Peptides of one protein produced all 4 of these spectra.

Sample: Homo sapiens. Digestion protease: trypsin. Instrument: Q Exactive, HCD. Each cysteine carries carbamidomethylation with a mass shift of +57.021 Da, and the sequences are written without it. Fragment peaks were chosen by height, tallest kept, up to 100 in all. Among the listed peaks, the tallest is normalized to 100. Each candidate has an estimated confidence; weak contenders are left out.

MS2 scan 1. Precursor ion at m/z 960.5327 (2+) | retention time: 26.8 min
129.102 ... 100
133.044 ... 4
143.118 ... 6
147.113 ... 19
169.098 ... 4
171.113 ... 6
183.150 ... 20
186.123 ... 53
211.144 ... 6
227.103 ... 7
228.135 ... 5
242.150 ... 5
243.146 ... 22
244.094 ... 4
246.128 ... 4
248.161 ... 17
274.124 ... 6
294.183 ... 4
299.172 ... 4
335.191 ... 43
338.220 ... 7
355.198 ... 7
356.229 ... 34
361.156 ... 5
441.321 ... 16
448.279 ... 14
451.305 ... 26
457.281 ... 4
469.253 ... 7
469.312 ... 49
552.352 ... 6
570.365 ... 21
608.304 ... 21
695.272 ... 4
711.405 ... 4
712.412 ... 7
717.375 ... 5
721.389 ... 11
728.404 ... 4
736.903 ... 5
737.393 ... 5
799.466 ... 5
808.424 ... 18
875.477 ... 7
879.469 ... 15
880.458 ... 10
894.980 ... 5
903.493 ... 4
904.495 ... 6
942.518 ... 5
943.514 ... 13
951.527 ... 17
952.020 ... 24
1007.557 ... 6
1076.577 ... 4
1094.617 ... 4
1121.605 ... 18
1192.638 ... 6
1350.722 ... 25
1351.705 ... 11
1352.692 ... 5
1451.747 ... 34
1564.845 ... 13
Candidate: LGGKLTGTANKASLCISTK
How sure: firm
Assignments: 147.113 = y_1, 248.161 = y_2, 335.191 = y_3, 448.279 = y_4, 608.304 = y_5, 721.389 = y_6, 808.424 = y_7, 879.469 = y_8, 1007.557 = y_9, 1121.605 = y_10, 1192.638 = y_11, 1350.722 = y_13, 1451.747 = y_14, 1564.845 = y_15, 875.477 = y_17²⁺, 171.113 = b_2, 228.135 = b_3, 356.229 = b_4, 469.312 = b_5, 570.365 = b_6, 799.466 = b_9, 736.903 = b_15²⁺, 129.102 = y_1-H2O, 717.375 = y_14-H2O²⁺, 894.980 = y_18-H2O²⁺, 338.220 = b_4-H2O, 451.305 = b_5-H2O, 552.352 = b_6-H2O, 711.405 = b_8-NH3, 1094.617 = b_12-H2O, 143.118 = a_2, 441.321 = a_5, 951.527 = precursor-H2O²⁺, 952.020 = precursor-NH3²⁺, 186.123 = int. GK, 243.146 = int. NK, 246.128 = int. LC-CO, 274.124 = int. LC, 361.156 = int. SLC, 133.044 = imm. C(cam)

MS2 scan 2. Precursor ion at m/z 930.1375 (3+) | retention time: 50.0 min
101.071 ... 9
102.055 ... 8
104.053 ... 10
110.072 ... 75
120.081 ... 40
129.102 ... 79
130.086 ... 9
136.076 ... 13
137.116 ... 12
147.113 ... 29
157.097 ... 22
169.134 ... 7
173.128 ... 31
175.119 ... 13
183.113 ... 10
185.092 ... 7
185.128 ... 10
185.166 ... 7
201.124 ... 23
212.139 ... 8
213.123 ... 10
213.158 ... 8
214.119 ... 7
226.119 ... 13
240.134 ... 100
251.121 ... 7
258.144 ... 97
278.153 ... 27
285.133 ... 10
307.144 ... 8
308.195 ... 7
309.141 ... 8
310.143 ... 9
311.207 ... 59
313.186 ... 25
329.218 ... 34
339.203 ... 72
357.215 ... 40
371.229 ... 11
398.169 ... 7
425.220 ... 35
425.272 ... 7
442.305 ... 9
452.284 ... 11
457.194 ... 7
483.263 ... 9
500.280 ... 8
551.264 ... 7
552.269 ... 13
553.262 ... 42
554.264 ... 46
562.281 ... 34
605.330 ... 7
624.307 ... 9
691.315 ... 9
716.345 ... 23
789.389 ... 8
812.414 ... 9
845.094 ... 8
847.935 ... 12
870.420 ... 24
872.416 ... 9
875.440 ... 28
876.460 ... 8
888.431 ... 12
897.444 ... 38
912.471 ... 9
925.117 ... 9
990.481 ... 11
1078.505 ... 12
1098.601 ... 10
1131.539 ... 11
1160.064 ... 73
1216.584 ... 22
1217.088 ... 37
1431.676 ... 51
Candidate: VGTVIGSNKLEQMPSKEDAIEHFMK
How sure: firm
Assignments: 147.113 = y_1, 278.153 = y_2, 425.220 = y_3, 562.281 = y_4, 691.315 = y_5, 875.440 = y_7, 990.481 = y_8, 624.307 = y_10²⁺, 1431.676 = y_12, 716.345 = y_12²⁺, 1131.539 = y_19²⁺, 1160.064 = y_20²⁺, 1216.584 = y_21²⁺, 157.097 = b_2, 258.144 = b_3, 357.215 = b_4, 1098.601 = b_11, 130.086 = y_1-NH3, 551.264 = y_9-H2O²⁺, 240.134 = b_3-H2O, 339.203 = b_4-H2O, 452.284 = b_5-H2O, 605.330 = b_12-NH3²⁺, 129.102 = a_2, 329.218 = a_4, 173.128 = int. TV-CO, 183.113 = int. TV-H2O, 185.092 = int. PS, 185.128 = int. AI, 185.166 = int. VI-CO, 201.124 = int. TV, 213.158 = int. VI, 285.133 = int. HF, 313.186 = int. PSK, 371.229 = int. KLE, 101.071 = imm. Q, 102.055 = imm. E, 104.053 = imm. M, 110.072 = imm. H, 120.081 = imm. F, 1217.088 = y_21²⁺ M+1

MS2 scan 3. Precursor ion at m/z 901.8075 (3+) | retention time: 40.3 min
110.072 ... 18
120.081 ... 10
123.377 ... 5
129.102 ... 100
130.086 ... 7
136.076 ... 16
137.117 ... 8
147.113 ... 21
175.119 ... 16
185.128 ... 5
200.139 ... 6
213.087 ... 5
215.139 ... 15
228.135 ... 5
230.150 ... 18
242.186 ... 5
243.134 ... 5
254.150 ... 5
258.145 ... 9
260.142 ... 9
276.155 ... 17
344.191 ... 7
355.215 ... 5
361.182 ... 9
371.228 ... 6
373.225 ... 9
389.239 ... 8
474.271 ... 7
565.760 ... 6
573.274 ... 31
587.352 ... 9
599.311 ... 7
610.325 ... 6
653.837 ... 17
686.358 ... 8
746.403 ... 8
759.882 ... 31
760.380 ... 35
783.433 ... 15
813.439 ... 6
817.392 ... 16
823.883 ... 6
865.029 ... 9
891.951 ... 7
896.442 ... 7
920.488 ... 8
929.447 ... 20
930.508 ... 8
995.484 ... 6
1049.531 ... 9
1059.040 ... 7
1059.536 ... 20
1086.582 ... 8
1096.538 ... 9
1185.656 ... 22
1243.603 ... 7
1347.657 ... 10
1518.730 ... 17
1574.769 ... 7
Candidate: MKLTLKGGAAVDPDSGLEHSAHVLEK
How sure: firm
Assignments: 147.113 = y_1, 276.155 = y_2, 389.239 = y_3, 783.433 = y_7, 920.488 = y_8, 1049.531 = y_9, 610.325 = y_11²⁺, 653.837 = y_12²⁺, 1518.730 = y_14, 759.882 = y_14²⁺, 817.392 = y_15²⁺, 1059.040 = y_21²⁺, 260.142 = b_2, 373.225 = b_3, 474.271 = b_4, 587.352 = b_5, 1185.656 = b_12, 129.102 = y_1-H2O, 130.086 = y_1-NH3, 258.145 = y_2-H2O, 371.228 = y_3-H2O, 929.447 = y_18-NH3²⁺, 355.215 = b_3-H2O, 110.072 = imm. H, 760.380 = y_14²⁺ M+1

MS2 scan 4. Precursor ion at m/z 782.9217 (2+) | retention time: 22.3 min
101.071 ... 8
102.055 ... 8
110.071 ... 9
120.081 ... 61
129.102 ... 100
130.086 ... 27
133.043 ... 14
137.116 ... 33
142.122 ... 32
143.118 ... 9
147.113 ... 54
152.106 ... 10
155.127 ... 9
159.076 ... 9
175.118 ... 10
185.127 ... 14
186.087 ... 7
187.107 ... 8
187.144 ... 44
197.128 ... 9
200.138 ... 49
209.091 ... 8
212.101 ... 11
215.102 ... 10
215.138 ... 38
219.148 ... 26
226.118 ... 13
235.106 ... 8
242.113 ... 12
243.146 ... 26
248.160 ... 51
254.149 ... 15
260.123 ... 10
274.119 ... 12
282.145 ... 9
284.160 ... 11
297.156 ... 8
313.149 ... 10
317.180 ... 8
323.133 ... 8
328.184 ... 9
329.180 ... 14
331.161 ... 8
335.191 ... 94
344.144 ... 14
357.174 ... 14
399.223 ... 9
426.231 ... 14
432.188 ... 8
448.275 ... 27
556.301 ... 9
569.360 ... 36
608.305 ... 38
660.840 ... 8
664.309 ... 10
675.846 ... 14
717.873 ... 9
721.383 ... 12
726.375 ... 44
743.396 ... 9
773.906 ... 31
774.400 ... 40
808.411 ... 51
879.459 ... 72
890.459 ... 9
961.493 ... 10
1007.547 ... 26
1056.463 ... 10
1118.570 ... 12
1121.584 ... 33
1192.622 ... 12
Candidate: LTGTANKASLCISTK
How sure: firm
Assignments: 147.113 = y_1, 248.160 = y_2, 335.191 = y_3, 448.275 = y_4, 608.305 = y_5, 721.383 = y_6, 808.411 = y_7, 879.459 = y_8, 1007.547 = y_9, 1121.584 = y_10, 1192.622 = y_11, 675.846 = y_13²⁺, 726.375 = y_14²⁺, 215.138 = b_2, 129.102 = y_1-H2O, 130.086 = y_1-NH3, 317.180 = y_3-H2O, 717.873 = y_14-NH3²⁺, 197.128 = b_2-H2O, 254.149 = b_3-H2O, 426.231 = b_5-H2O, 187.144 = a_2, 773.906 = precursor-H2O²⁺, 774.400 = precursor-NH3²⁺, 159.076 = int. TG, 186.087 = int. AN, 200.138 = int. KA, 242.113 = int. TGT-H2O, 243.146 = int. NK, 260.123 = int. TGT, 274.119 = int. LC, 331.161 = int. TGTA, 432.188 = int. ASLC, 133.043 = imm. C(cam)

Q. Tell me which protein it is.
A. Poly [ADP-ribose] polymerase 1 (PARP1, P09874).

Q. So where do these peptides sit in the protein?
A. LGGKLTGTANKASLCISTK (415-433), LTGTANKASLCISTK (419-433), MKLTLKGGAAVDPDSGLEHSAHVLEK (523-548), VGTVIGSNKLEQMPSKEDAIEHFMK (592-616).

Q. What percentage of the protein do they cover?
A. They cover 70 of 1014 residues (7%).